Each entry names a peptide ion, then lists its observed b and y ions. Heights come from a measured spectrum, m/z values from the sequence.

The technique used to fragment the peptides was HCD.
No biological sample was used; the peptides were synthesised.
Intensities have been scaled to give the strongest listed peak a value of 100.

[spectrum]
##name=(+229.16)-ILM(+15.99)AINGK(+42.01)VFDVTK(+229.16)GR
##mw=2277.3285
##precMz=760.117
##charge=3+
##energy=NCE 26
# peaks
175.119 10 y1
343.254 26 b1
395.261 100 y5++
452.774 5 y6++
456.338 11 b2
526.309 10 y7++
564.836 9 b8++
603.374 9 b3
674.411 7 b4
689.406 10 y10++
690.446 5 y4
746.428 16 y11++
787.495 8 b5
838.488 10 y13++
904.541 6 y6
912.006 14 y14++
968.548 30 y15++
1051.610 12 y7
1052.616 9 b15++
1150.678 7 y8
1489.829 8 b11

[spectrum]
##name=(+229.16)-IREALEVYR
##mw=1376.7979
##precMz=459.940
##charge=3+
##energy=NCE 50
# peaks
175.119 100 y1
250.181 21 b2++
314.703 21 b3++
338.182 22 y2
343.254 37 b1
350.221 19 b4++
406.763 9 b5++
437.251 24 y3
471.285 9 b6++
499.355 3 b2
566.293 16 y4
628.398 8 b3
679.377 7 y5
699.435 7 b4
750.414 9 y6
812.519 4 b5
879.457 6 y7
941.562 3 b6

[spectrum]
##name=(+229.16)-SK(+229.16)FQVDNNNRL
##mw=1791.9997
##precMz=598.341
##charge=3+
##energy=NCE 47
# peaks
132.102 4 y1
288.203 13 y2
317.202 32 b1
337.734 34 b2++
402.246 13 y3
411.268 41 b3++
475.297 89 b4++
516.289 6 y4
524.831 14 b5++
582.345 56 b6++
630.332 100 y5
639.366 23 b7++
696.388 14 b8++
745.359 20 y6
753.409 7 b9++
844.427 8 y7
949.587 7 b4
972.486 9 y8
1119.554 10 y9

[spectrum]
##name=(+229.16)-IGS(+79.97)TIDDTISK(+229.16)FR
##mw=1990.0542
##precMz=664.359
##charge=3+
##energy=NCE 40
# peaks
175.119 26 y1
322.187 6 y2
340.226 3 y3++
343.254 19 b1
383.742 5 y4++
400.276 10 b2
440.284 5 y5++
490.808 100 y6++
548.322 48 y7++
605.835 6 y8++
679.445 2 y3
712.901 8 y10++
766.477 9 y4
980.609 4 y6
1011.460 2 b7
1095.636 3 y7
1210.663 5 y8

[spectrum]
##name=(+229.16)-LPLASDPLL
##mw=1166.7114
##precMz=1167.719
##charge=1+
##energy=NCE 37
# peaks
245.186 3 y2
342.239 13 y3
343.254 100 b1
440.307 17 b2
457.266 1 y4
553.391 26 b3
624.428 19 b4
711.460 7 b5
825.472 3 y8
826.487 37 b6
1036.624 1 b8

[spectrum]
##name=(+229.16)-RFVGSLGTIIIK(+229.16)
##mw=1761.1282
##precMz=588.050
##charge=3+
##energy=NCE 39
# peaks
193.639 2 b1++
376.276 71 y1
386.271 2 b1
388.734 10 b5++
445.276 6 b6++
473.787 23 b7++
489.360 100 y2
524.311 60 b8++
580.853 36 b9++
602.444 70 y3
637.395 15 b10++
689.430 1 b4
693.937 2 b11++
715.528 13 y4
776.462 4 b5
873.597 5 y6
889.546 2 b6
946.567 8 b7
1047.615 13 b8
1160.699 7 b9
1273.783 1 b10

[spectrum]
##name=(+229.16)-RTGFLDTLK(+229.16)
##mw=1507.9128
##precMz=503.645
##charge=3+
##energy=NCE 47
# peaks
193.639 6 b1++
244.163 3 b2++
272.674 13 b3++
346.208 10 b4++
376.276 100 y1
386.271 9 b1
402.750 7 b5++
460.264 68 b6++
489.360 40 y2
510.787 4 b7++
544.340 9 b3
567.329 2 b8++
590.407 31 y3
691.409 13 b4
705.434 16 y4
804.493 4 b5
818.518 2 y5
919.520 28 b6
1020.568 3 b7

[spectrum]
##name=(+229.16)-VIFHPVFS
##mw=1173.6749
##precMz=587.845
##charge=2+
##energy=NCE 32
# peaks
253.118 17 y2
329.239 7 b1
352.187 2 y3
363.729 100 b4++
412.255 29 b5++
442.323 14 b2
449.239 28 y4
461.789 74 b6++
535.323 20 b7++
589.391 65 b3
726.450 91 b4
922.571 1 b6

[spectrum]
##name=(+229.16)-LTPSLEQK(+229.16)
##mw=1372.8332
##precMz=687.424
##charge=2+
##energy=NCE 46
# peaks
343.254 100 b1
376.276 37 y1
444.302 39 b2
504.334 33 y2
628.387 16 b4
633.377 20 y3
741.471 6 b5
746.461 8 y4
833.493 9 y5
870.513 6 b6
930.546 16 y6
1031.593 4 y7

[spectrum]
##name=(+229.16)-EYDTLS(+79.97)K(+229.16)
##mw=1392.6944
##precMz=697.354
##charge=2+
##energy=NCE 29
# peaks
359.213 31 b1
376.276 56 y1
522.276 14 b2
543.274 5 y2
637.303 100 b3
738.351 11 b4
757.406 12 y4
851.435 8 b5
1035.496 4 y6

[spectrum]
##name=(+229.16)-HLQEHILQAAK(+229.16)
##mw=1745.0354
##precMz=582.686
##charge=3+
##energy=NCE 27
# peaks
323.708 1 y4++
367.229 2 b1
369.211 3 b4++
376.276 11 y1
380.250 1 y5++
437.740 100 b5++
447.313 24 y2
494.282 61 b6++
505.321 3 y7++
518.350 31 y3
550.824 38 b7++
608.372 3 b3
614.854 28 b8++
646.409 33 y4
650.372 16 b9++
685.891 3 b10++
737.414 10 b4
759.493 36 y5
872.577 5 y6
874.473 7 b5
987.557 2 b6